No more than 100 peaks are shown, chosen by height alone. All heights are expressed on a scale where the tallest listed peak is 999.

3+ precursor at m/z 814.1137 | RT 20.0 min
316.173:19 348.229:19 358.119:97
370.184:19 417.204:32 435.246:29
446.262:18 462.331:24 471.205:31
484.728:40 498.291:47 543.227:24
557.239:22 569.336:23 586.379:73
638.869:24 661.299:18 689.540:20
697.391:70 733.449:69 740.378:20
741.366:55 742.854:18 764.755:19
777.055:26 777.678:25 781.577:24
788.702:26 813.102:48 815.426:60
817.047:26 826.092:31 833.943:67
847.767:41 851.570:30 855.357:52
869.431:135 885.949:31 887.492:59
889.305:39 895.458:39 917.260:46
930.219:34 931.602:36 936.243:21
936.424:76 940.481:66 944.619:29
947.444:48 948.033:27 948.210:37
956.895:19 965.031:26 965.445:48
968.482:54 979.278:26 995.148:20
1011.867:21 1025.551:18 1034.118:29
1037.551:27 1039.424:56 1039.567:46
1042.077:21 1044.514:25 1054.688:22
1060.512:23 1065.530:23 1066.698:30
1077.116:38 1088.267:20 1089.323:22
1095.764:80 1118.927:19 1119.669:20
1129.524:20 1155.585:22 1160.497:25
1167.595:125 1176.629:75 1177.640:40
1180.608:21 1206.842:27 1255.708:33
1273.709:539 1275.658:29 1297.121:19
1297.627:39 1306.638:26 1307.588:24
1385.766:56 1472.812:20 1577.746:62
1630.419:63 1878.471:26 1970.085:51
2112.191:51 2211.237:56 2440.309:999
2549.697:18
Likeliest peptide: [+42.0106]-ADEIAKAQVAQPGGDTIFGKIIR
ID confidence: 90%
Other contenders: n/a
Mods: acetylation on the N-terminus
Chemical formula: C108H178N30O34
Calculated mass: 2439.3122 Da
Intensity explained: 43%
Protein: Adenosine 5'-monophosphoramidase HINT1 (Hint1, P70349)
Measured neutral mass: 2439.319 Da
Residues whose order the peaks leave open: A1-E3, A5-A7, A10-Q11, P12-G13, G14-R23
Matched peaks: 1119.669 is y10; 1273.709 is y12; 1472.812 is y14; 1970.085 is y19; 1042.077 is y20^2+; 358.119 is b3; 471.205 is b4; 741.366 is b7; 869.431 is b8; 968.482 is b9; 1167.595 is b11; 1255.708 is y12-18; 1577.746 is b16-17; 2440.309 is prec

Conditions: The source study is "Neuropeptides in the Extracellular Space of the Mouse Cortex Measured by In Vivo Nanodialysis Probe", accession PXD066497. Sample species: Mus musculus. Neuropeptides in the extracellular space of mouse primary somatosensory cortex were sampled in vivo with a membrane-free silicon nanodialysis probe and analysed by LC-MS (DDA-PASEF discovery, PRM-PASEF targeted). Somatosensory cortex tissue extracts were analysed by DDA to build a spectral library and to compare peptides with local mRNA expression. Enzyme: none (no digestion step). The mass spectrometer used for acquisition was timsTOF Pro.